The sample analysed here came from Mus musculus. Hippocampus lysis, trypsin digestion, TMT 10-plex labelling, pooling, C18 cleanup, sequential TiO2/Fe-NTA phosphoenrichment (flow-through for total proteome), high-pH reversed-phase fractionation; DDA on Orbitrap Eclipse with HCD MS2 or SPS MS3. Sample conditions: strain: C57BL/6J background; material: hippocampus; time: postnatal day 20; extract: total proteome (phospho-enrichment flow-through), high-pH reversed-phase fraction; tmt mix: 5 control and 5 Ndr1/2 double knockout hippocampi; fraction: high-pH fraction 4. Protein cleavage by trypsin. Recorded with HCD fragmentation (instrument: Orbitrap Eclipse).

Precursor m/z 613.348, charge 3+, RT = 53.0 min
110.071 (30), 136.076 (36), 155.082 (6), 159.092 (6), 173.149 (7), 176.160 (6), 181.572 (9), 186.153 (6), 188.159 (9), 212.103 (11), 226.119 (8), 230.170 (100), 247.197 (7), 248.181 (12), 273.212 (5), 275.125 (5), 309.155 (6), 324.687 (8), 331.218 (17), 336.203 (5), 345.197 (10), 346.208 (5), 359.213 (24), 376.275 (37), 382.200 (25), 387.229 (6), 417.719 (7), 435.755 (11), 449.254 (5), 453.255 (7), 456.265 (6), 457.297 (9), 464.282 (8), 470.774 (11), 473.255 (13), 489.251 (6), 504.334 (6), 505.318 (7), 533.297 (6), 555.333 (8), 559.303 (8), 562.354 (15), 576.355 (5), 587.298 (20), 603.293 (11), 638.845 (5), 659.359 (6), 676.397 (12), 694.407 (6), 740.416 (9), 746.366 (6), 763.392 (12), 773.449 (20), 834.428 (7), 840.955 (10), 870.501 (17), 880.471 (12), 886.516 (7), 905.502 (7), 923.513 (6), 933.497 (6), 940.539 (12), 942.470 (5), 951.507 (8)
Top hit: [TMT6plex]-EPVREGAPPNWK[TMT6plex]
Probability correct: 99%
Chemical formula: C78[13C]8H134N20[15N]2O22 | Monoisotopic mass: 1837.0252 Da | Explained intensity: 46%
Matched peaks: 376.275: y1+; 562.354: y2+; 676.397: y3+; 773.449: y4+; 387.229: y4++; 870.501: y5+; 435.755: y5++; 740.416: y11++; 359.213: b1+; 456.265: b2+; 555.333: b3+; 449.254: b6++; 533.297: b8++; 638.845: b10++; 694.407: b4-NH3+; 880.471: b6-NH3+; 951.507: b7-NH3+; 331.218: a1+; 226.119: int GAP; 309.155: int PPN; 159.092: W immonium; 230.170: intact tag